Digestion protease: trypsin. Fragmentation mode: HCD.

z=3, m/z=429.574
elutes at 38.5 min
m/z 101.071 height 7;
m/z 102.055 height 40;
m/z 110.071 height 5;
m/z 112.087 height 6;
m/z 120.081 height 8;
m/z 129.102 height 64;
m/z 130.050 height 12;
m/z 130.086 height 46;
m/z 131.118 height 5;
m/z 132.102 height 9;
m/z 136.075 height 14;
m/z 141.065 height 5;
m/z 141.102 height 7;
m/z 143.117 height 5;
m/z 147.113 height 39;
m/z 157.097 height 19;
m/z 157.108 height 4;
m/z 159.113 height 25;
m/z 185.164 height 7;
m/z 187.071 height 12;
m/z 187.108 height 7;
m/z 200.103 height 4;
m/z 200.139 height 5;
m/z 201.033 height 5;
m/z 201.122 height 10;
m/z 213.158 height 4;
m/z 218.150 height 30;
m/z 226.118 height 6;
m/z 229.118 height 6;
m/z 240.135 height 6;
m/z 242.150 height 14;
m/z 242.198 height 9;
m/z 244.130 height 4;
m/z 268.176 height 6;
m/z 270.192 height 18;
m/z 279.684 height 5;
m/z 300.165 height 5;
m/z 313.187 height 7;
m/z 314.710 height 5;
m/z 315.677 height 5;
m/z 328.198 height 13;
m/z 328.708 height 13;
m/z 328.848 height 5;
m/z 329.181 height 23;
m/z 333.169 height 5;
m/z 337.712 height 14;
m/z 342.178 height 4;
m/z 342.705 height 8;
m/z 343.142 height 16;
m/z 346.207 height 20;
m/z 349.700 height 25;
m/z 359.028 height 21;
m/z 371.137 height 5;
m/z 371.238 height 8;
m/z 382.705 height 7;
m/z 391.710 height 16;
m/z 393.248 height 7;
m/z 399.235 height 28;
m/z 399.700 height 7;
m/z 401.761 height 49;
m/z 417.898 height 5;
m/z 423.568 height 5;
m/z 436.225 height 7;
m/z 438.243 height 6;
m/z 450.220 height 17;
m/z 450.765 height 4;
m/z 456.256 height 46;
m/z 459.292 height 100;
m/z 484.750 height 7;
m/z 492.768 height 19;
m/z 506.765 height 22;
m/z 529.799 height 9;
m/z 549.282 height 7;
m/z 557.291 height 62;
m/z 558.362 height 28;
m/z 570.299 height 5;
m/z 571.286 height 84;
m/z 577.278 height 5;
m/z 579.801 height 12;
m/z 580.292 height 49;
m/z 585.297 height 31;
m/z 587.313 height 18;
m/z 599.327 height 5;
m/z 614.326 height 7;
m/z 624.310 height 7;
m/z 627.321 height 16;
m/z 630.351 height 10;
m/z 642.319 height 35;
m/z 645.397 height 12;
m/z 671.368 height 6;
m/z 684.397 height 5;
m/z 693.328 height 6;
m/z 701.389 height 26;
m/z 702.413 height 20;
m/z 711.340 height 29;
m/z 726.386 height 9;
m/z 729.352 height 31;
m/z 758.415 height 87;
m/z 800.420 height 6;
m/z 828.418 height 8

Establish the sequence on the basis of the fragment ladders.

The precursor sits at m/z 429.574 with charge 3+, so the neutral mass is 1285.700 Da.

The y ions, taken from the C-terminus, build up from water plus a proton (19.018):
y1 147.113: +128.095 = K
y2 218.150: +71.037 = A
y3 346.207: +128.057 = Q
y4 459.292: +113.085 = L/I
y5 558.362: +99.070 = V
y6 645.397: +87.035 = S
y7 702.413: +57.016 = G
Taking the last y ion from MH+ leaves 584.29 = an open gap

b-ion ladder, read starting at the N-terminus, from a single proton (1.007):
b2 270.192: +269.185 = maybe L/I + R; order not shown
b3 399.235: +129.043 = E
b4 456.256: +57.021 = G
b5 585.297: +129.041 = E
b6 642.319: +57.022 = G
b7 729.352: +87.033 = S
b8 828.418: +99.066 = V

The steps fix (269.185 Da)EGEGSVLQAK, where a mass stands for residues that they leave open. Each L may be isoleucine.

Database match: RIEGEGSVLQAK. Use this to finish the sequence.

269.185 Da is RI, whose residues add up to 269.185.
Peptide mass: 1285.699 Da (calculated).

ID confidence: almost certain
Explained peaks: 147.113 y1 +K | 218.150 y2 +A | 346.207 y3 +Q | 459.292 y4 +L | 558.362 y5 +V | 279.684 y5 2+ | 645.397 y6 +S | 702.413 y7 +G | 270.192 b2 +RI | 399.235 b3 +E | 456.256 b4 +G | 585.297 b5 +E | 642.319 b6 +G | 729.352 b7 +S | 828.418 b8 +V | 129.102 y1-H2O | 130.086 y1-NH3 | 200.139 y2-H2O | 201.122 y2-NH3 | 328.198 y3-H2O | 329.181 y3-NH3 | 684.397 y7-H2O | 342.705 y7-H2O 2+ | 436.225 y9-NH3 2+ | 557.291 y11-NH3 2+ | 438.243 b4-H2O | 624.310 b6-H2O | 711.340 b7-H2O | 242.198 a2 | 371.238 a3 | 614.326 a6 | 800.420 a8 | 423.568 precursor-H2O 3+ | 159.113 int(SV-CO) | 185.164 int(VL-CO) | 187.071 int(EG) | 187.108 int(SV) | 200.103 int(QA) | 213.158 int(VL) | 226.118 int(GSV-H2O) | 242.150 int(LQ) | 244.130 int(GSV) | 313.187 int(LQA) | 101.071 immonium Q | 102.055 immonium E | 112.087 immonium R-NH3